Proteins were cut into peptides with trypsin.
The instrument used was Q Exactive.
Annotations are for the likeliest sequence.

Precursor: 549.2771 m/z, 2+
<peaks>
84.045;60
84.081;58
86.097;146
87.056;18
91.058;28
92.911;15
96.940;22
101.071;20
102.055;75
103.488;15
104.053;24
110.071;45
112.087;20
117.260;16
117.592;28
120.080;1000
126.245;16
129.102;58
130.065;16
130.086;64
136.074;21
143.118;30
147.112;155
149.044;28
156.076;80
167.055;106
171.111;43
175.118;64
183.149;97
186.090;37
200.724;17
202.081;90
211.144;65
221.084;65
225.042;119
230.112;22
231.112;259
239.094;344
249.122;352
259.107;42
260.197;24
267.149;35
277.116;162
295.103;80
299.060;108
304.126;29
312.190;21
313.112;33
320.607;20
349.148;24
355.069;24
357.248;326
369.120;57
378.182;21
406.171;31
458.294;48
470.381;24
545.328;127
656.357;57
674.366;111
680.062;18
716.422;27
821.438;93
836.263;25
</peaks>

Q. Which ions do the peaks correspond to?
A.
mz,ion
84.045,immonium E-18
84.081,immonium K-17
86.097,immonium L/I
102.055,a1
120.080,immonium F
129.102,y1-18
130.086,y1-17
147.112,y1
183.149,int PI-28
211.144,int PI
249.122,a2
259.107,b2-18
260.197,y2
277.116,b2
312.190,int TPI
357.248,y3
406.171,b3-18
458.294,y4
545.328,y5
656.357,y6-18
674.366,y6
821.438,y7

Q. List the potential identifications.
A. EFFESTPIK, 0.99

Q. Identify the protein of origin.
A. Putative SAM-dependent methyltransferase (NITMOv2_3500, A0A0K2GH06), residues 104 to 112.

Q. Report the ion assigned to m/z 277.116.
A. m/z 277.116 is due to b2, that is, the first 2 residues (EF), charge 1+.

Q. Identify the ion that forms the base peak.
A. m/z: 120.080 | Ion: immonium F | Description: the immonium ion of phenylalanine